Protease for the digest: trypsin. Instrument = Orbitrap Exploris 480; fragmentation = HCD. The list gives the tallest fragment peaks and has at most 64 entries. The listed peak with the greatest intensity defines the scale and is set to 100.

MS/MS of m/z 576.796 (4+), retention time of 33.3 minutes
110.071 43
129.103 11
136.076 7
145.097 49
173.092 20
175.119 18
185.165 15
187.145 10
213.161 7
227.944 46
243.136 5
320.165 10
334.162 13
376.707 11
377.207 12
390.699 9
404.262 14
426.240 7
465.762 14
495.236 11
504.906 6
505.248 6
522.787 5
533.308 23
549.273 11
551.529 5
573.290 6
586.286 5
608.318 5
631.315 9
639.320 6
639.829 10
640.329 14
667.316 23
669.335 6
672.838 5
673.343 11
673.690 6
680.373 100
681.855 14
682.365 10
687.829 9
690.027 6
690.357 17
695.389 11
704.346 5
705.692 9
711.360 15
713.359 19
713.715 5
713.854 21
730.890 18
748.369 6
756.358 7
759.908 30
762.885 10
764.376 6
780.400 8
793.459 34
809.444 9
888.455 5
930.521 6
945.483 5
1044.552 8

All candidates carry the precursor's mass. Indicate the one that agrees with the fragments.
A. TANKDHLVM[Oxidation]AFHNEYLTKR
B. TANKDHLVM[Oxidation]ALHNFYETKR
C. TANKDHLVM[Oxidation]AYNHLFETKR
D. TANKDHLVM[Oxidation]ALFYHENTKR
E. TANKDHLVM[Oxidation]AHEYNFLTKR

Option C. Totals of matched b and y ions: 16 for A, 15 for B, 23 for C, 14 for D and 14 for E.

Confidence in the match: confident, 99%
Fragment annotation:
680.37  y5+
145.10  a2+
110.07  imm. H
793.46  y6+
533.31  y4+
667.32  b6+
713.85  y11++ 13C
173.09  b2+
713.36  y11++
175.12  y1+
730.89  y12-CH4SO++
185.17  int. LV-CO
711.36  y17+++
465.76  y7++
640.33  y10++ 13C
404.26  y3+
334.16  b6++
549.27  b10++
673.34  y16+++
762.89  y12++
639.83  y10++
631.32  y10-NH3++
687.83  b12++
390.70  b7++
1044.55  y8+
780.40  b7+
756.36  b13++
213.16  int. LV
136.08  imm. Y
639.32  a6+
930.52  y7+
505.25  b9-NH3++
551.53  y18++++
945.48  y15++
704.35  y11-H2O++
522.79  y8++